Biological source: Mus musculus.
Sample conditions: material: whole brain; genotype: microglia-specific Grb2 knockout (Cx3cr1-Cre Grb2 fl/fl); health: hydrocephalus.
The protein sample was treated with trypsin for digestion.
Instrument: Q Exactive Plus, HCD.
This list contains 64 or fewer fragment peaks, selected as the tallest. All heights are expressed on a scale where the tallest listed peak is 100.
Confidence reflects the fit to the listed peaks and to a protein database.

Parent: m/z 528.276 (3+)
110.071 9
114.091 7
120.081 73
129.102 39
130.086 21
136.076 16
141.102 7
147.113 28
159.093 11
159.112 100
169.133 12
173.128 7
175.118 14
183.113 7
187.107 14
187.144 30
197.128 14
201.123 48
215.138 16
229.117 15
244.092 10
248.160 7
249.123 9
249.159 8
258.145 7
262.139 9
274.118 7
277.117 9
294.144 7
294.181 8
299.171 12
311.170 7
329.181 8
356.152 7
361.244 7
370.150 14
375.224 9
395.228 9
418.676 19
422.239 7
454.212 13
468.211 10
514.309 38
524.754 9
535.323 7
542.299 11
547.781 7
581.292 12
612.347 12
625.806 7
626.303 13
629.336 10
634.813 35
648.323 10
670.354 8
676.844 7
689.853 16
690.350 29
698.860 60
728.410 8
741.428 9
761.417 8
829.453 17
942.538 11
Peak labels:
imm. F	120.081
y1-H2O+	129.102
y1-NH3+	130.086
y1+	147.113
a2+	159.112
b2+	187.107
y2-NH3+	258.145
internal NTI-H2O	311.170
internal NTI	329.181
y3+	422.239
y4+	535.323
y11++	670.354
y12-H2O++	689.853
y12-NH3++	690.350
y12++	698.860
Match: SVGNTIEPVILFQK plus a calcium ion in place of two protons (+37.947 Da), site not determined - 0.40; or other - 0.60
Measured neutral mass: 1581.806 Da